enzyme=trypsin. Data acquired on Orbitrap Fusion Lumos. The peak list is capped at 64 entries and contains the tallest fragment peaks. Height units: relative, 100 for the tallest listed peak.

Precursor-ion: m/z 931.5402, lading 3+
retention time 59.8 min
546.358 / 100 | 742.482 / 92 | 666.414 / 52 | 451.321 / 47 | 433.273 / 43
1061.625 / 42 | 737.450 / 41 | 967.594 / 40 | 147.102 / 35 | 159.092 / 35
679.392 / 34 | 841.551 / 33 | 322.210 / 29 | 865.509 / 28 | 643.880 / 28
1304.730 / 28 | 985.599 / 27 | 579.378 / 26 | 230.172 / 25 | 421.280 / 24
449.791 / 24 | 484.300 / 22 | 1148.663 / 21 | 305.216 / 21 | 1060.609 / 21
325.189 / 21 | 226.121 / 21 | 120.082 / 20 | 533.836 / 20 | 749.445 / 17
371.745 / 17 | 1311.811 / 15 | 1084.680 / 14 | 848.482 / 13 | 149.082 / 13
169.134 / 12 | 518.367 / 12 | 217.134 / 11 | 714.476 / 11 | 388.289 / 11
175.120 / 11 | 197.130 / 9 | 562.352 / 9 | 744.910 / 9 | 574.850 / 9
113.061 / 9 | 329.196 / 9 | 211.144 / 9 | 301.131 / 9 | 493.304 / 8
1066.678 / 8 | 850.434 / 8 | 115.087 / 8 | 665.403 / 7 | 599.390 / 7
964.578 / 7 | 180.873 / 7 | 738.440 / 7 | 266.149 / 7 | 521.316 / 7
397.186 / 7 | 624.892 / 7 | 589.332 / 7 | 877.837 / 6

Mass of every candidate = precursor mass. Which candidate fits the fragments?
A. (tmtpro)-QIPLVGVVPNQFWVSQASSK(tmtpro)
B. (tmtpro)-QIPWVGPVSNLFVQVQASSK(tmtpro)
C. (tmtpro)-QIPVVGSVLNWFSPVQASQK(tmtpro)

Choice C ((tmtpro)-QIPVVGSVLNWFSPVQASQK(tmtpro)). Ion types: b and y; matched: 3 for A, 4 for B and 15 for C.

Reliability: 99%
Peak annotations: 546.36 b2 | 742.48 b4 | 666.41 y3 | 451.32 y1 | 433.27 b1 | 1061.63 y7 | 737.45 y4 | 967.59 b7-H2O | 159.09 imm W | 841.55 b5 | 865.51 y5 | 985.60 b7 | 579.38 y2 | 1148.66 y8 | 305.22 tag ion | 325.19 int PVQ | 120.08 imm F | 1311.81 b10 | 1084.68 b8 | 848.48 y5-NH3 | 169.13 int PV-CO | 518.37 a2 | 197.13 int PV | 562.35 y2-NH3 | 211.14 int IP | 301.13 int NW | 1066.68 b8-H2O | 964.58 y6